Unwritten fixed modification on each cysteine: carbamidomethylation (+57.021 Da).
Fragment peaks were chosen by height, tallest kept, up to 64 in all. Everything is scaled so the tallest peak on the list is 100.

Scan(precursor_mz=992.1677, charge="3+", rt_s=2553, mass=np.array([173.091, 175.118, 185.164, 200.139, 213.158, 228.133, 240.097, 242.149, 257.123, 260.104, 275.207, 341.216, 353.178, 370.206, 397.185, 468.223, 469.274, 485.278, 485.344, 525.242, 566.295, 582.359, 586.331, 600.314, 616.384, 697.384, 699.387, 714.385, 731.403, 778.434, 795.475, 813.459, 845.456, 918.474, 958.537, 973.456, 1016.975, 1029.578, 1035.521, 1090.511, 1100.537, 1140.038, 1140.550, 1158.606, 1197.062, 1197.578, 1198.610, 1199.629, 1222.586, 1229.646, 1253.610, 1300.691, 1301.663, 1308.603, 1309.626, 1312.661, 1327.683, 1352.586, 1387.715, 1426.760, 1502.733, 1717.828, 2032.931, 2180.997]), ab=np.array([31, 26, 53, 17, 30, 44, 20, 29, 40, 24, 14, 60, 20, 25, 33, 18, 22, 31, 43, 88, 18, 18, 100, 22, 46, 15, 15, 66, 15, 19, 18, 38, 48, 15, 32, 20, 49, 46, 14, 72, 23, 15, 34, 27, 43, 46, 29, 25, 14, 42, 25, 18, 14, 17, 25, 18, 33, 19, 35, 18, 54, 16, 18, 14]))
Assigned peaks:
1090.51,y20++
714.39,y6-NH3+
341.22,b3+
1502.73,y14+
185.16,a2+
1016.98,y19++
845.46,y7+
1029.58,b9+
616.38,y5+
228.13,internal LN
1197.06,y22++
485.34,y4+
1229.65,y11+
257.12,internal QQ
1387.72,y13+
1140.55,y21++ iso1
958.54,y8+
213.16,b2+
242.15,internal LQ
1158.61,y10+
370.21,internal LQQ
1253.61,y23++
469.27,b4+
973.46,y18++
778.43,b7-NH3+
582.36,b5+
1300.69,y12+
2032.93,y19+
795.48,b7+
200.14,internal LN-CO
731.40,y6+
1140.04,y21++
275.21,y2+
Proposed sequence: VLQQLNVFSNDDVDSAAEALNDMPIKK
Estimated confidence: 0.99
Next best: none close
Precursor error: +2.0 ppm; Matched intensity: 57%; Backbone bonds with an ion: 19 of 26; Stretches of unproven order: V1-L2, N10-V13, E18-A19, P24-I25

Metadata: The analysed material came from Nicotiana benthamiana. Sample details: material: leaf; treatment: AZD-8055 (TOR inhibitor); dose: 10 µM. The peptides result from digestion with trypsin. Fragmentation: HCD; instrument: Q Exactive.